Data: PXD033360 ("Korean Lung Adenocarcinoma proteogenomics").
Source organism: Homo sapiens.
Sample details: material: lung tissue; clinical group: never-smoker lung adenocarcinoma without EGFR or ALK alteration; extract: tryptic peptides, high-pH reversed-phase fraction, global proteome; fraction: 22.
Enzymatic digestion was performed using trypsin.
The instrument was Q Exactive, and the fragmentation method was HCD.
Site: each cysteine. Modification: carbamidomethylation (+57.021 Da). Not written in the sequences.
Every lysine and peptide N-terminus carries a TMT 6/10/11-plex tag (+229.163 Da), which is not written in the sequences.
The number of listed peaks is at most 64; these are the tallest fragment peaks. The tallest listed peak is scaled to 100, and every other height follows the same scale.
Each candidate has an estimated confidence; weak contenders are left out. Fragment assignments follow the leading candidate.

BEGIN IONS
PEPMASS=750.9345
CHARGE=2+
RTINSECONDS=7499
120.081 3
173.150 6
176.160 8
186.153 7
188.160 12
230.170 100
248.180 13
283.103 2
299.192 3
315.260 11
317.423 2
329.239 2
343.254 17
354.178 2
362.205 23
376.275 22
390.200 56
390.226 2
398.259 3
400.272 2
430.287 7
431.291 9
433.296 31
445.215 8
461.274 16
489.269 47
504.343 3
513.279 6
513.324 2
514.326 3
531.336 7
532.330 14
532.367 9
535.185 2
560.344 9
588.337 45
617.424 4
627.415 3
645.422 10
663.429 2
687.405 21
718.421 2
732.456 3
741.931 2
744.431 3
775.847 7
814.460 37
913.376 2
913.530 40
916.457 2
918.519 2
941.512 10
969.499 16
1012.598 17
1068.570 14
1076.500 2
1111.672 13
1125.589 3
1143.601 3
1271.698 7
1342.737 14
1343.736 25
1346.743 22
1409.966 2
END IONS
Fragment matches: y1 +K (376.28), y2 +G (433.30), y3 +V (532.37), y7 (814.46), y8 +V (913.53), y9 +V (1012.60), y10 +V (1111.67), b1 +C (390.20), b2 +V (489.27), b3 +V (588.34), b4 +V (687.41), b5 +G (744.43), b8 +D[Dehydrated]GA (969.50), b9 +V (1068.57), b10 +G (1125.59), a1 (362.21), a2 (461.27), a3 (560.34), a8 (941.51), precursor-H2O^2 (741.93), int(GD[Dehydrated]GA) (283.10), cleaved tag (230.17)
Candidate: CVVVGD[Dehydrated]GAVGK
Confidence: 0.85
Next best: none
PTMs: dehydration on D6
Calculated monoisotopic mass: 1499.8536 Da
Precursor error: +0.6 ppm
Matched intensity: 67%
Bond coverage: 8 of 10
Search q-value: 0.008
Observed mass: 1499.854 Da
Stretches of unproven order: D6-A8